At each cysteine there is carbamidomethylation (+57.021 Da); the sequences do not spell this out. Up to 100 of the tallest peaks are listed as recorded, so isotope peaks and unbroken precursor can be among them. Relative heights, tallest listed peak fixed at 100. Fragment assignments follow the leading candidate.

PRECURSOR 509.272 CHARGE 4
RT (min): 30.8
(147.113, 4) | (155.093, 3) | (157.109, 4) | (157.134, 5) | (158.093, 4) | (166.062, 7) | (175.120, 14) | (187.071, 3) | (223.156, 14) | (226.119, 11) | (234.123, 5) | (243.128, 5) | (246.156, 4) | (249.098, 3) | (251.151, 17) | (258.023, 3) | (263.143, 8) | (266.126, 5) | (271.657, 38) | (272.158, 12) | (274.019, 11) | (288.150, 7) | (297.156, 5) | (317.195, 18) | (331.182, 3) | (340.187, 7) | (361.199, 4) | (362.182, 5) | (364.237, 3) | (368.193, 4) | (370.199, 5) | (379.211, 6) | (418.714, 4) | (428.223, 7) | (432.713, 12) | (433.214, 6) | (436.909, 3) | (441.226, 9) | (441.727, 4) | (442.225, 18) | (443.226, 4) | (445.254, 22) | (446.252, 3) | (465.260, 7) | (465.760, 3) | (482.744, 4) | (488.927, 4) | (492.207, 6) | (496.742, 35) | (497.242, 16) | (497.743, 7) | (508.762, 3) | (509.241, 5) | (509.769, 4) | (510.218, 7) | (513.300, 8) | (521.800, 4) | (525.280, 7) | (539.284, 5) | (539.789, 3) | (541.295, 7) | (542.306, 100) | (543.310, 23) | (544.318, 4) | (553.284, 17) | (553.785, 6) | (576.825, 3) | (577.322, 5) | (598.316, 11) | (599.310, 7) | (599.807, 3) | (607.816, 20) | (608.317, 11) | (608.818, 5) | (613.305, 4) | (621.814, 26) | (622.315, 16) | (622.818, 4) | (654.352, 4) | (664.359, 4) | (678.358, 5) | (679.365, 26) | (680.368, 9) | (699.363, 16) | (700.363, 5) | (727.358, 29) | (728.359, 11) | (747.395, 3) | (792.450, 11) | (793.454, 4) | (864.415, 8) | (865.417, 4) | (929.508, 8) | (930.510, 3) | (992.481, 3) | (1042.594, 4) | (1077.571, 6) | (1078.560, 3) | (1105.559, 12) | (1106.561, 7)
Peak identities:
ion	m/z
y1	175.120
y2	246.156
y3	317.195
y4	445.254
y5	542.306
y5(2+)	271.657
y6	679.365
y6(2+)	340.187
y7	792.450
y8	929.508
y8(2+)	465.260
y9	1042.594
y9(2+)	521.800
y13(2+)	747.395
b2	288.150
b4	442.225
b5	541.295
b6	598.316
b7	727.358
b8	864.415
b8(2+)	432.713
b9	992.481
b9(2+)	496.742
b10	1105.559
b10(2+)	553.284
b11(2+)	621.814
b12(2+)	678.358
y1-H2O	157.109
y1-NH3	158.093
y4-NH3	428.223
y5-NH3	525.280
y5-NH3(2+)	263.143
y10-NH3(2+)	577.322
b11-NH3(2+)	613.305
a5	513.300
a7	699.363
a10	1077.571
int GE	187.071
int IH-CO	223.156
int PQ	226.119
int IH	251.151
int HQ	266.126
int PQA	297.156
int IHI	364.237
int PQAA	368.193
int HQI	379.211
y5(2+) 13C	272.158
b8(2+) 13C	433.214
b4 13C	443.226
y8(2+) 13C	465.760
b9(2+) 13C	497.242
b9(2+) 13C2	497.743
y5 13C	543.310
y5 13C2	544.318
b10(2+) 13C	553.785
b11(2+) 13C	622.315
b11(2+) 13C2	622.818
y6 13C	680.368
a7 13C	700.363
b7 13C	728.359
y7 13C	793.454
b8 13C	865.417
y8 13C	930.510
b10 13C	1106.561
Best match: RMPGVGEHQIHIHPQAAR [firm]
Modified residues: none
Calculated monoisotopic mass: 2033.0490 Da
Bond coverage: 15 of 17
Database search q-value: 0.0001
Observed mass: 2033.059 Da
Residues whose order the peaks leave open: R1-M2, P3-G4

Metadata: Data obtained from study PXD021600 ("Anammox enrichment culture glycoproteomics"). Species in the dataset: Candidatus Kuenenia stuttgartensis and Candidatus Brocadia sapporoensis. Sample details: material: enrichment culture biomass. The peptides result from digestion with trypsin. Note that the data were acquired on Q Exactive with HCD fragmentation.